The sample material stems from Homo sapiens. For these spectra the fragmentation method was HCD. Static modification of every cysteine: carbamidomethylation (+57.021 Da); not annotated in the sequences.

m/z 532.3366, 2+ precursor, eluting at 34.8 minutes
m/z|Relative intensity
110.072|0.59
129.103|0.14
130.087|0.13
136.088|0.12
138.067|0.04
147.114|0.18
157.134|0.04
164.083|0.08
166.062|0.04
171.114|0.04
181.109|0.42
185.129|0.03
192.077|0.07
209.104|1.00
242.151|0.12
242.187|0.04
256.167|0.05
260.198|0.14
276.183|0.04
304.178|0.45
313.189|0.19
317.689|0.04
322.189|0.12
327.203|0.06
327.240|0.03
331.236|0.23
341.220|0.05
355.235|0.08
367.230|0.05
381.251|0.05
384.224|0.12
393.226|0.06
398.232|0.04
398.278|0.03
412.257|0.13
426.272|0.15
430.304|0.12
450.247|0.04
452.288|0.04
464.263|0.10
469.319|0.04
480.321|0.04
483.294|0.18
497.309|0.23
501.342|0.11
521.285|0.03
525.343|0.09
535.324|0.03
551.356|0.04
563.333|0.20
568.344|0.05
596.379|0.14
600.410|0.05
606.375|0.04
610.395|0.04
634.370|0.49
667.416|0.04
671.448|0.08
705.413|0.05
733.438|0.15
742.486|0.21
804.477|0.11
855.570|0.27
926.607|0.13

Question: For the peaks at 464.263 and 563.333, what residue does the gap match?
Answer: A residue mass of 99.068, that of valine (V), matches the observed gap of 99.070.

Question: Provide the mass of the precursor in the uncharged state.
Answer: Neutral mass: 1062.659 Da; formula: (m/z − 1.00728) × 2.

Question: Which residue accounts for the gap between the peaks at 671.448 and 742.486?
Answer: With a residue mass of 71.037, alanine (A) matches the gap of 71.038.

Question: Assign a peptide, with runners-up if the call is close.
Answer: HAIAAVAVALK (very strong, 99%)

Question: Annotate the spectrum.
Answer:
b2	209.104
imm H	110.072
b7	634.370
b3-H2O	304.178
a2	181.109
y9	855.570
y3	331.236
y8	742.486
b6	563.333
internal AAVA	313.189
y1	147.114
b8	733.438
y2	260.198
y1-H2O	129.103
y1-NH3	130.087
y10	926.607
internal AAV	242.151
b3	322.189
y4	430.304
y5	501.342
b9	804.477
b5	464.263
y7	671.448
internal IAAV	355.235
internal AIAA	327.203
b4	393.226
internal AIA	256.167
y6	600.410
internal AVAV	341.220
b7++	317.689
y2-H2O	242.187
internal AI-CO	157.134
internal AV	171.114
a7	606.375
internal AI	185.129

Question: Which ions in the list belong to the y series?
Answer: y1, y2, y3, y4, y5, y6, y7, y8, y9 and y10.

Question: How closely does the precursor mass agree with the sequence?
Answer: Theoretical m/z 532.3348; mass error +3.5 ppm.